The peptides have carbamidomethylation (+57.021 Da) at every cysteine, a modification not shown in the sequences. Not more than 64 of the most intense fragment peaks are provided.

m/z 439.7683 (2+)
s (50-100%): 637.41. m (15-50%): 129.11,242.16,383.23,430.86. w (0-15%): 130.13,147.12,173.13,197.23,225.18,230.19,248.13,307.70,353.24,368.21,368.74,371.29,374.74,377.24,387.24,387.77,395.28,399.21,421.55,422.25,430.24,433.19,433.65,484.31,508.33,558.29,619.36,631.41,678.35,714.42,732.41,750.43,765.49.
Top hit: LKEIFTK (prob. 99%)
Precursor error: -6.0 ppm
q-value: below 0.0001
Neutral mass: 877.522 Da
Fragment assignments: y1-H2O at 129.11; y1 at 147.12; b2 at 242.16; y2 at 248.13; b3 at 371.29; y6++ at 383.23; y3 at 395.28; parent-H2O++ at 430.86; b4 at 484.31; y4 at 508.33; y5-H2O at 619.36; b5 at 631.41; y5 at 637.41; b6 at 732.41; y6 at 765.49

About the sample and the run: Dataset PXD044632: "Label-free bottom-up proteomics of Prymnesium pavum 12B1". The biological source of the sample is Prymnesium parvum. The sample: strain: 12B1; material: lyophilized cell pellet; extract: tryptic peptides (urea/SDS lysate). For digestion, trypsin was used. Instrument: Orbitrap Fusion, CID. Fragment tolerance: 0.5 m/z.